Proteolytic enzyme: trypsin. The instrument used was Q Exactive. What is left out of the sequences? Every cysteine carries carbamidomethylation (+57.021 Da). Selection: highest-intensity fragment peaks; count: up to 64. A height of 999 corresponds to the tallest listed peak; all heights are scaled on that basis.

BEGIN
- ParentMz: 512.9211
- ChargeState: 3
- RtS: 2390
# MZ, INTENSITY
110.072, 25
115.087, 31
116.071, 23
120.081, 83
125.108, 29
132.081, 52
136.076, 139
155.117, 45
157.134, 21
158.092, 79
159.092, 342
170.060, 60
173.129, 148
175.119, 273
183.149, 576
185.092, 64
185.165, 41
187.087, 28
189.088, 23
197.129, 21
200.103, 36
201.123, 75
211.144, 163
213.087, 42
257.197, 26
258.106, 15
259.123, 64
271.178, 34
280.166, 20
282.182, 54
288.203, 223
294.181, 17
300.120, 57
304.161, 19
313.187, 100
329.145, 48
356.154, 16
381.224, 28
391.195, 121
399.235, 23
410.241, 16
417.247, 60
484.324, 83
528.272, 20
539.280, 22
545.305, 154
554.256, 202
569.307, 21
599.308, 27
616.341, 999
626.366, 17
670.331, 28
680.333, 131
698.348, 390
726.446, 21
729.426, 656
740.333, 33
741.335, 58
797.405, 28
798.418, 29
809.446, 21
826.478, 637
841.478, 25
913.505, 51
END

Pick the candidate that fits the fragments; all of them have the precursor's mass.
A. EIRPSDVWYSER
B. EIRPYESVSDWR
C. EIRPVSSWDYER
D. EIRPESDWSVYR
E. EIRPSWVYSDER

Choice A (EIRPSDVWYSER). How many b and y ions does each candidate match? 8 for A, 2 for B, 3 for C, 2 for D and 3 for E.

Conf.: firm, 99%
Labelled peaks: imm Y = 136.076 | y1-NH3 = 158.092 | imm W = 159.092 | y1 = 175.119 | int(PSD) = 300.120 | y2 = 304.161 | b3-H2O = 381.224 | y3 = 391.195 | b3 = 399.235 | y4 = 554.256 | b6-H2O = 680.333 | b6 = 698.348 | y5 = 740.333 | b7 = 797.405
Probable co-eluting peptide: LSPLAQELR, charge 2, m/z 513.80; its peaks: b2 = 201.123 | y2 = 288.203 | y3 = 417.247 | y4 = 545.305 | y5 = 616.341 | y6 = 729.426 | y7 = 826.478 | y8 = 913.505